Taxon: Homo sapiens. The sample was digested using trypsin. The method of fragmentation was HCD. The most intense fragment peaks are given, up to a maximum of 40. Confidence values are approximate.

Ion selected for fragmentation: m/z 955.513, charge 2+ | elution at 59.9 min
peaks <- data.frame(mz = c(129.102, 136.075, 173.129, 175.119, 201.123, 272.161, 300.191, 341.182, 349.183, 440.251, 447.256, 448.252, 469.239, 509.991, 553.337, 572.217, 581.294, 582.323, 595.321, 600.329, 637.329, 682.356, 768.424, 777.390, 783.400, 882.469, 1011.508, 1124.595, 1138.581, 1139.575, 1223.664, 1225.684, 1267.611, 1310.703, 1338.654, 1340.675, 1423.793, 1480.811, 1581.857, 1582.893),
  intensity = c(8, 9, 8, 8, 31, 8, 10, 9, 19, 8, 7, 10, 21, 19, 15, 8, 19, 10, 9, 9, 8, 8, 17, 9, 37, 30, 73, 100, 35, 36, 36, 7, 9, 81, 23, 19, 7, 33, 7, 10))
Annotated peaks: y1 +R 175.119, y3 +SS 349.183, y4 +V 448.252, y5 +F 595.321, y6 +S 682.356, y7 +T 783.400, y8 +V 882.469, y9 +E 1011.508, y10 +I 1124.595, y11 +V 1223.664, y12 +S 1310.703, y13 +L 1423.793, y14 +G 1480.811, y15 +T 1581.857, b2 +LS 201.123, b6 600.329, b5-18 469.239, b6-18 582.323, b8-18 768.424, a2 173.129, TGL internal 272.161, LSV internal 300.191
Potential peptides:
  LSQTGLSVIEVTSFVSSR (confidence 0.99)
Modified residues: none | Formula: C83H140N22O29 | Calculated mass: 1909.0157 Da | Bonds covered: 15 of 17 | Taxon: Homo sapiens | Neutral mass: 1909.011 Da